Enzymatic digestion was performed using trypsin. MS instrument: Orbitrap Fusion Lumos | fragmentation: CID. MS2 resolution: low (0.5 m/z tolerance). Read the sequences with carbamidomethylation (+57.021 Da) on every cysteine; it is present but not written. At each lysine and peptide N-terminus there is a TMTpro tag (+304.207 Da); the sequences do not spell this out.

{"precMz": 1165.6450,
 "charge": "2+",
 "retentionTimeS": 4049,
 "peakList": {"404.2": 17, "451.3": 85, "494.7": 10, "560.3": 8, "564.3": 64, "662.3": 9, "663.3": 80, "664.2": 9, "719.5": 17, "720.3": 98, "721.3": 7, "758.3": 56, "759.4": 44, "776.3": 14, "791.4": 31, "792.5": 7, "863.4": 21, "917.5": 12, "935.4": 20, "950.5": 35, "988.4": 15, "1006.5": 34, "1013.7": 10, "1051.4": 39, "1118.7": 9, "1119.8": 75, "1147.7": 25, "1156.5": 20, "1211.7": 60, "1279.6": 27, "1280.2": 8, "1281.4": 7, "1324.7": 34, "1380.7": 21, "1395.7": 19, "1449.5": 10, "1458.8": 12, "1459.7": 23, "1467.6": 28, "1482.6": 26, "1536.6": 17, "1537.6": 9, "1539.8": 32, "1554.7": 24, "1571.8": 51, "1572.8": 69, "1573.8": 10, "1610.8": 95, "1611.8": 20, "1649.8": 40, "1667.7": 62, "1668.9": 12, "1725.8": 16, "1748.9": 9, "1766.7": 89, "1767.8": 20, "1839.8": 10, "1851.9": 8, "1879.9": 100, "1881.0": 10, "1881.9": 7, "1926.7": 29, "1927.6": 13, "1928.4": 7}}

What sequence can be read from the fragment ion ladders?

Precursor m/z = 1165.6450, charge = 2+, neutral mass = 2329.275 Da.

The y series is read from the C-terminus and starts from water plus a proton (19.018):
y1 451.3: +432.3 = K(+304.21)
y2 564.3: +113.0 = L/I
y3 663.3: +99.0 = V
y5 863.4: +200.1 = perhaps A + E, or L/I + S, or T + V (order unknown)
y6 950.5: +87.1 = S
y7 1051.4: +100.9 = T
y8 1211.7: +160.3 = C(+57.02)
y9 1324.7: +113.0 = L/I
y10 1395.7: +71.0 = A
y12 1539.8: +144.1 = perhaps G + S (order unknown)
y13 1610.8: +71.0 = A
y14 1725.8: +115.0 = D
y15 1839.8: +114.0 = N
What remains between the final y ion and the whole peptide (MH+)? 490.5 = perhaps W, or A + D, or E + G, or S + V, after taking off the terminal +304.21 (order unknown)

b ladder, read from the N-terminal end, beginning with a proton (1.007):
b1 404.2: +403.2 = V with the terminal +304.21
b? 720.3: +316.1 = perhaps C(+57.02) + R (order unknown)
b? 791.4: +71.1 = A
b? 935.4: +144.0 = perhaps G + S (order unknown)
b? 1006.5: +71.1 = A
b? 1279.6: +273.1 = perhaps C(+57.02) + L/I, or S + W (order unknown)
b? 1380.7: +101.1 = T
b? 1467.6: +86.9 = S
b? 1554.7: +87.1 = S
b? 1667.7: +113.0 = L/I
b? 1766.7: +99.0 = V
b? 1879.9: +113.2 = L/I
Subtract the last b ion from the whole peptide (MH+, less water): 432.4 = K(+304.21)

b 404.2 plus y 1839.8 differs from the neutral mass plus two protons by 87.3 = S

Result: VSNDA[gap 144.0]ALCTSSLVLK, incomplete where a mass is shown. L = Leu or Ile.

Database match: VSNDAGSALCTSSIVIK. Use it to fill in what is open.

144.0 Da is GS, whose residues add up to 144.053.
The peptide's calculated mass is 2329.281 Da.

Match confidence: very strong, 99%
What each peak is: 451.3 y1 | 564.3 y2 | 663.3 y3 | 863.4 y5 | 950.5 y6 | 1051.4 y7 | 1211.7 y8 | 1324.7 y9 | 1395.7 y10 | 1539.8 y12 | 1610.8 y13 | 1725.8 y14 | 1839.8 y15 | 404.2 b1 | 720.3 b4 | 791.4 b5 | 935.4 b7 | 1006.5 b8 | 1279.6 b10 | 1380.7 b11 | 1467.6 b12 | 1554.7 b13 | 1667.7 b14 | 1766.7 b15 | 1879.9 b16 | 917.5 b7-H2O | 988.4 b8-H2O | 1536.6 b13-H2O | 1649.8 b14-H2O | 1748.9 b15-H2O | 1851.9 a16 | 1156.5 precursor-H2O 2+ | 664.2 y3 M+1 | 721.3 b4 M+1 | 792.5 b5 M+1 | 1537.6 b13-H2O M+1 | 1611.8 y13 M+1 | 1668.9 b14 M+1 | 1767.8 b15 M+1 | 1881.0 b16 M+1